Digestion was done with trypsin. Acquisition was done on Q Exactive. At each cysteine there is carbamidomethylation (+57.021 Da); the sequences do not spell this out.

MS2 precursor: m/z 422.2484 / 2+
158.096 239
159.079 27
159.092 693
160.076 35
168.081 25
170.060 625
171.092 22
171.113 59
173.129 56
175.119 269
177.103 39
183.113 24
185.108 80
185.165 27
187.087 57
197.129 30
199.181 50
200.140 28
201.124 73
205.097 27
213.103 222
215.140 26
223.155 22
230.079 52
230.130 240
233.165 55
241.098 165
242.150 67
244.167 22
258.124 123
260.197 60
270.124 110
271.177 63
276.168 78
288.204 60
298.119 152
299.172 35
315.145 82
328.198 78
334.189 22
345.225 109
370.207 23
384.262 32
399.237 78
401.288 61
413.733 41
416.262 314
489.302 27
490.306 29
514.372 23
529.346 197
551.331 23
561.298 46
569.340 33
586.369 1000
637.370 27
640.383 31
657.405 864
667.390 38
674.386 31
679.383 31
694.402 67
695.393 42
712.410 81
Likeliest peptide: WAGLAGIR
Estimated confidence: very high
Modifications: none; Elemental formula: C39H62N12O9; Calculated monoisotopic mass: 842.4763 Da; Cleavages seen: 7 of 7; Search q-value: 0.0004; Stretches of unproven order: none
Fragment matches:
  586.369 y6
  657.405 y7
  159.092 immonium W
  416.262 y4
  175.119 y1
  230.130 a2
  529.346 y5
  258.124 b2
  345.225 y3
  315.145 b3
  399.237 y4-NH3
  328.198 y3-NH3
  242.150 int. AGL
  271.177 y2-NH3
  288.204 y2
  171.113 int. GL
  413.733 prec-NH3(2+)
  299.172 int. GLAG
  569.340 y6-NH3
  640.383 y7-NH3